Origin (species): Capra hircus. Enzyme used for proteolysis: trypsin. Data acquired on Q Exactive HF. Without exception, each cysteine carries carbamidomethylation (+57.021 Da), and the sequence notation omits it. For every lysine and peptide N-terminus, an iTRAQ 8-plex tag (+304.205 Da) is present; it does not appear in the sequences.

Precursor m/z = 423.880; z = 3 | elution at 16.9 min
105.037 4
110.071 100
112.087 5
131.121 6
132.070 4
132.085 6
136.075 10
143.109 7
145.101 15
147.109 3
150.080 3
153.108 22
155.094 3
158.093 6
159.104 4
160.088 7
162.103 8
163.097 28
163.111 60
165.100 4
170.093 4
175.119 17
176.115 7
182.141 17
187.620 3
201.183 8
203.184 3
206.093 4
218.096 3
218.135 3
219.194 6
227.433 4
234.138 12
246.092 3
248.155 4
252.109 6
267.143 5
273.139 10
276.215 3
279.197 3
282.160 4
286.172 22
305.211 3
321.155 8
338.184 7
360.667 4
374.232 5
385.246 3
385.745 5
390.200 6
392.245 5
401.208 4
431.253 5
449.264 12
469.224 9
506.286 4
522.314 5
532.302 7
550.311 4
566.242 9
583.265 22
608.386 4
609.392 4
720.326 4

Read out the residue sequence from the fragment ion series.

Precursor m/z 423.880, charge 3+, neutral mass 1268.618 Da.

y ions, from the C-terminus, starting at water plus a proton (19.018):
y1 175.119: +156.101 = R
y2 338.184: +163.065 = Y
y3 469.224: +131.040 = M
y4 583.265: +114.041 = N
y5 720.326: +137.061 = H
Gap from the last y ion to MH+: 549.30 = possibly M + N, after taking off the terminal +304.21

The b series is read from the N-terminus and starts from a proton (1.007):
b1 392.245: +391.238 = S with the terminal +304.21
b2 449.264: +57.019 = G
b3 550.311: +101.047 = T

Result: SGTHNMYR, 1268.624 Da (calculated).

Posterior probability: 99%
Explained peaks: 110.071 is imm. H; 112.087 is imm. R-NH3; 136.075 is imm. Y; 158.093 is y1-NH3+; 175.119 is y1+; 305.211 is tag ion; 321.155 is y2-NH3+; 338.184 is y2+; 360.667 is y5++; 392.245 is b1+; 401.208 is b5++; 431.253 is b2-H2O+; 449.264 is b2+; 469.224 is y3+; 522.314 is a3+; 532.302 is b3-H2O+; 550.311 is b3+; 566.242 is y4-NH3+; 583.265 is y4+; 720.326 is y5+